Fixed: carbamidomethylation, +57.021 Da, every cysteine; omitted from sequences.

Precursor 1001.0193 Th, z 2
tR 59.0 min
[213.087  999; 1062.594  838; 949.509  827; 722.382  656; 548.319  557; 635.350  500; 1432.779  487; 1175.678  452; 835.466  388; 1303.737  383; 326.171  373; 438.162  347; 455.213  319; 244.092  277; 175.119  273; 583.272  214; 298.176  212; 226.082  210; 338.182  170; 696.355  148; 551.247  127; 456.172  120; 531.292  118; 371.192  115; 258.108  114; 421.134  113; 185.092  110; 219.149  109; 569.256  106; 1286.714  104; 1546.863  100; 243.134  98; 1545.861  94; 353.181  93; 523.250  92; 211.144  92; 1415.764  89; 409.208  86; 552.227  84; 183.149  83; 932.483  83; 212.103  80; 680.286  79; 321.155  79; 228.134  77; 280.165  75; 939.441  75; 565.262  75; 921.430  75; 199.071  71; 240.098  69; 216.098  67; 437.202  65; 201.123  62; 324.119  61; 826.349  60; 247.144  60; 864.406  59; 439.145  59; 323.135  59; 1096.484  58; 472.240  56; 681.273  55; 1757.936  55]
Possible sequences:
  ENPDIEQLLNLSSPIYR	near certain
PTMs: none
Elemental formula: C88H141N23O30
Error: +1.3 ppm
Taxon: Aliivibrio salmonicida
Stretches of unproven order: E1-N2, P3-D4, P14-I15
Annotation: [(175.119, "y1 +R"), (338.182, "y2 +Y"), (548.319, "y4 +PI"), (635.350, "y5 +S"), (722.382, "y6 +S"), (835.466, "y7 +L"), (949.509, "y8 +N"), (1062.594, "y9 +L"), (1175.678, "y10 +L"), (1303.737, "y11 +Q"), (1432.779, "y12 +E"), (1545.861, "y13 +I"), (1757.936, "y15 +PD"), (244.092, "b2 +EN"), (456.172, "b4 +PD"), (569.256, "b5 +I"), (826.349, "b7 +EQ"), (939.441, "b8 +L"), (321.155, "y2-NH3"), (531.292, "y4-NH3"), (932.483, "y8-NH3"), (1286.714, "y11-NH3"), (1415.764, "y12-NH3"), (226.082, "b2-H2O"), (323.135, "b3-H2O"), (324.119, "b3-NH3"), (438.162, "b4-H2O"), (439.145, "b4-NH3"), (551.247, "b5-H2O"), (552.227, "b5-NH3"), (680.286, "b6-H2O"), (681.273, "b6-NH3"), (921.430, "b8-H2O"), (216.098, "a2"), (183.149, "internal-PI-CO"), (185.092, "internal-SP"), (201.123, "internal-LS"), (211.144, "internal-PI"), (212.103, "internal-NP"), (213.087, "internal-PD"), (228.134, "internal-LN"), (240.098, "internal-EQ-H2O"), (243.134, "internal-IE"), (258.108, "internal-EQ"), (280.165, "internal-SPI-H2O"), (298.176, "internal-SPI"), (326.171, "internal-PDI"), (353.181, "internal-IEQ-H2O"), (371.192, "internal-IEQ"), (455.213, "internal-PDIE"), (583.272, "internal-PDIEQ"), (696.355, "internal-PDIEQL"), (1546.863, "y13 iso1")]

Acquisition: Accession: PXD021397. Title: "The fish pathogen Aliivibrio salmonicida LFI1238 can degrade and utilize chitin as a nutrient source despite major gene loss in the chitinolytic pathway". Sampled organism(s): Aliivibrio salmonicida LFI1238. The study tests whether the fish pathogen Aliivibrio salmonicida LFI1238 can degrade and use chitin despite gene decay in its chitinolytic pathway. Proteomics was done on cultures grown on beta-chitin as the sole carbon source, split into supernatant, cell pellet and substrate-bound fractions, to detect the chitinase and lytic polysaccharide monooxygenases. Sample conditions: strain: LFI1238; medium: minimal medium with 1% beta-chitin as sole carbon source; time: mid-exponential phase. Enzyme used for proteolysis: trypsin. Spectra from Q Exactive, fragmentation method HCD.